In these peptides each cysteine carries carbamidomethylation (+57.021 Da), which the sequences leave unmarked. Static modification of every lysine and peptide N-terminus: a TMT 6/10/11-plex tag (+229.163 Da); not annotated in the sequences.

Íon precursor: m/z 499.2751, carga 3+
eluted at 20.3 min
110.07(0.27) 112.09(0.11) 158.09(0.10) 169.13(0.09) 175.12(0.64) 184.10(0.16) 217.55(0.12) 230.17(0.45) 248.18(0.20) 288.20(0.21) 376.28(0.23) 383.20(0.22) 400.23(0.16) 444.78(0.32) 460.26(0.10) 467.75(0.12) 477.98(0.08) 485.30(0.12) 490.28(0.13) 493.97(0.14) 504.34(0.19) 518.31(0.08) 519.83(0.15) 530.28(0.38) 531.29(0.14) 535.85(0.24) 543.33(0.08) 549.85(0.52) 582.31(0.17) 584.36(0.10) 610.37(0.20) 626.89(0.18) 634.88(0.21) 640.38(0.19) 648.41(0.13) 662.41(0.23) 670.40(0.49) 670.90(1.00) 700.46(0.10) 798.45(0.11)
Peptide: GDQPAASPGPTLR (confidence 0.99)
Precursor error: +2.8 ppm
Explained intensity: 26%
Cleavages seen: 6 of 12
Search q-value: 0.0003
Neutral mass: 1494.803 Da
Residues the ladder does not order: G1-Q3, P4-A5, A6-S7, G9-T11
Peaks accounted for: 175.12 y1, 230.17 cleaved tag, 530.28 b3, 288.20 y2, 640.38 y6, 112.09 imm(R-NH3), 798.45 y8, 158.09 y1-NH3, 543.33 y5

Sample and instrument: The sample is from Rattus norvegicus. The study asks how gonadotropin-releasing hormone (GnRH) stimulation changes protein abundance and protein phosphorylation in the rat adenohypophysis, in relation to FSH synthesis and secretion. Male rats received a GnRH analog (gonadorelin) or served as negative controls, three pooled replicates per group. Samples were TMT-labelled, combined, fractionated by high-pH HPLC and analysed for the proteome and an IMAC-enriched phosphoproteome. Recorded for this sample: material: adenohypophysis; multiplexed conditions: negative control and GnRH (gonadorelin) treated. Protease used: trypsin. Measured on Q Exactive HF (HCD).